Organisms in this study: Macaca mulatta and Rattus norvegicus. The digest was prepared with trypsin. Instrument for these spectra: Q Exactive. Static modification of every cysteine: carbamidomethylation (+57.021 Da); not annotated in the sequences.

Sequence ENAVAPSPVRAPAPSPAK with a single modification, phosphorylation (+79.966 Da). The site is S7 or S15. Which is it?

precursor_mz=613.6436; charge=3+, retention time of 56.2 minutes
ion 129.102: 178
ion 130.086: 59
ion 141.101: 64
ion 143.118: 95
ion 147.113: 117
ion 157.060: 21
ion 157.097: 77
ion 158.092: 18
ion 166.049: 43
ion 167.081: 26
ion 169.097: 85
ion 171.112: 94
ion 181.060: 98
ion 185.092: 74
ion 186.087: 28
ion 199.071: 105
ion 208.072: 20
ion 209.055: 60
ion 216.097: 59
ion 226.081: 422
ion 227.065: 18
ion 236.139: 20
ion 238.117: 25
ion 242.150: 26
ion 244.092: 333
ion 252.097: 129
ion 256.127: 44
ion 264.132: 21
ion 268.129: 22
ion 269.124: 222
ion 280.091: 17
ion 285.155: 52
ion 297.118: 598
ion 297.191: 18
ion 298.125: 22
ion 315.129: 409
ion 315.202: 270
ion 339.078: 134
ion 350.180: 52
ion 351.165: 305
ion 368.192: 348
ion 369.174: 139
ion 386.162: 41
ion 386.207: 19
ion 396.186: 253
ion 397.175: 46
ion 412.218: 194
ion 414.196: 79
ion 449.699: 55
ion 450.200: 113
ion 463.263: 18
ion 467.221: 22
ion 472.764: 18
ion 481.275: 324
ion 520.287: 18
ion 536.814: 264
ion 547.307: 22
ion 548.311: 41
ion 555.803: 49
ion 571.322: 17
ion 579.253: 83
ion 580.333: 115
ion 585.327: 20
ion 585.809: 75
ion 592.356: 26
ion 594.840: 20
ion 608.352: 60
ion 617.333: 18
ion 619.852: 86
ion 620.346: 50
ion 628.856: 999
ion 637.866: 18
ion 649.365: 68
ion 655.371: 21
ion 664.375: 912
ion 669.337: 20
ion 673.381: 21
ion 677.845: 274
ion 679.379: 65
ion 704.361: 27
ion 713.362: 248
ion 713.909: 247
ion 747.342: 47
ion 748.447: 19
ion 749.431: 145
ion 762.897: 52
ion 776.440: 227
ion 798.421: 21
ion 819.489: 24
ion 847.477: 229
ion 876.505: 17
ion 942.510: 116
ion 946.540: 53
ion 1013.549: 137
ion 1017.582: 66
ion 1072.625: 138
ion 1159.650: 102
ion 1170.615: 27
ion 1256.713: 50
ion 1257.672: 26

Answer: S15 (ENAVAPSPVRAPAPS(ph)PAK). Fits S15, not S7: y(5)+ at 579.253, y(11)++ at 585.809 and y(7)+ at 747.342.

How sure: almost certain
Assignments: {"y(13)-H3PO4++": 628.856, "y(14)-H3PO4++": 664.375, "b(3)-H2O+": 297.118, "b(2)-H2O+": 226.081, "b(3)+": 315.129, "b(2)+": 244.092, "y(5)-H3PO4+": 481.275, "y(13)++": 677.845, "y(3)+": 315.202, "y(11)-H3PO4++": 536.814, "b(4)-H2O+": 396.186, "y(14)++": 713.362, "y(15)-H3PO4++": 713.909, "y(1)-H2O+": 129.102, "y(16)-H3PO4++": 749.431, "y(11)-H3PO4+": 1072.625, "y(1)+": 147.113, "y(12)-H3PO4++": 580.333, "y(12)-H3PO4+": 1159.650, "AV-CO internal": 143.118, "AV internal": 171.112, "AP internal": 169.097, "y(5)+": 579.253, "b(4)+": 414.196, "PS-CO internal": 157.097, "y(11)++": 585.809, "PS internal": 185.092, "y(7)-H3PO4+": 649.365, "AP-CO internal": 141.101, "PSPVRA internal": 608.352, "a(2)+": 216.097, "y(1)-NH3+": 130.086, "y(15)++": 762.897, "NAV internal": 285.155, "y(13)-H3PO4+": 1256.713, "y(7)+": 747.342, "b(4)-NH3+": 397.175, "APS internal": 256.127, "NA internal": 186.087, "y(14)-H2O++": 704.361, "PS-H2O internal": 167.081, "AVA internal": 242.150, "PVRAPA internal": 592.356, "APS-H2O internal": 238.117, "b(5)-H2O+": 467.221, "y(16)++": 798.421, "y(13)-NH3++": 669.337, "y(3)-H2O+": 297.191, "b(2)-NH3+": 227.065, "NA-CO internal": 158.092, "y(9)-H3PO4+": 876.505}